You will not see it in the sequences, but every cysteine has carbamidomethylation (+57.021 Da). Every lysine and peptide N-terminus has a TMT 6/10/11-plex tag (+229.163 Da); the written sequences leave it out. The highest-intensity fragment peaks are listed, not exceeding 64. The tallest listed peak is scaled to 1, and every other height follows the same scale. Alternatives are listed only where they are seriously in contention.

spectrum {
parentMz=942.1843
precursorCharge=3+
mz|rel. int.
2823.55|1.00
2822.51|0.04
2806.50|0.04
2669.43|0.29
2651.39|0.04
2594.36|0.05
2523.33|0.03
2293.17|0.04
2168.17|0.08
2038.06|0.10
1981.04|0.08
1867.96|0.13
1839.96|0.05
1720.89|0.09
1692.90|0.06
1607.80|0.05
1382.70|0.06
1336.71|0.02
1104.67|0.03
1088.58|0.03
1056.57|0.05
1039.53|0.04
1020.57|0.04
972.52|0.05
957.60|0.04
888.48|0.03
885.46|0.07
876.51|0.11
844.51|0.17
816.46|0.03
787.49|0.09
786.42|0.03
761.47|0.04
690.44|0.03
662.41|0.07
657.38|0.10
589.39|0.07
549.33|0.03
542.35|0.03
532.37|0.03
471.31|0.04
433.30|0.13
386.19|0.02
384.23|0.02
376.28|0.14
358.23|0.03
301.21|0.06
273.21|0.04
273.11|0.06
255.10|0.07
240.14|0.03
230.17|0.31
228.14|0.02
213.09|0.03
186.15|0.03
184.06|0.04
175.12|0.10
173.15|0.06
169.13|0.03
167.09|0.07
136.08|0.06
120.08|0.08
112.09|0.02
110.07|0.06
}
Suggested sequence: AGLADENRPYGSFLFLGPTGVGK, probability 99%
Modifications: only the fixed ones
Molecular formula: C124[13C]8H204N30[15N]2O36
Bond coverage: 17 of 22
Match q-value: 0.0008
Protein: Chaperone protein ClpB (clpB1, Q0K9H5)
Order not shown by the fragments: N7-R8, P9-F13
Annotated peaks: immonium R-NH3 at 112.09, immonium F at 120.08, immonium Y at 136.08, cleaved tag at 230.17, a1 at 273.21, b1 at 301.21, b2 at 358.23, y1 at 376.28, y2 at 433.30, b3 at 471.31, y3 at 532.37, b4 at 542.35, y4 at 589.39, b5 at 657.38, y5 at 690.44, b6 at 786.42, y6 at 787.49, y7 at 844.51, y8 at 957.60, b8-NH3 at 1039.53, b8 at 1056.57, y9 at 1104.67, b13 at 1607.80, a14 at 1692.90, b14 at 1720.89, a15 at 1839.96, b15 at 1867.96, b16 at 1981.04, b17 at 2038.06, y18 at 2168.17, b20 at 2293.17

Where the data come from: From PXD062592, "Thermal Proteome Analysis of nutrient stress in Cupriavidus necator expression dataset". The sample comes from Cupriavidus necator H16. Protein digestion was performed with trypsin. Data were collected on Q Exactive. Fragment peaks have been charge-reduced to 1+ wherever their charge could be determined.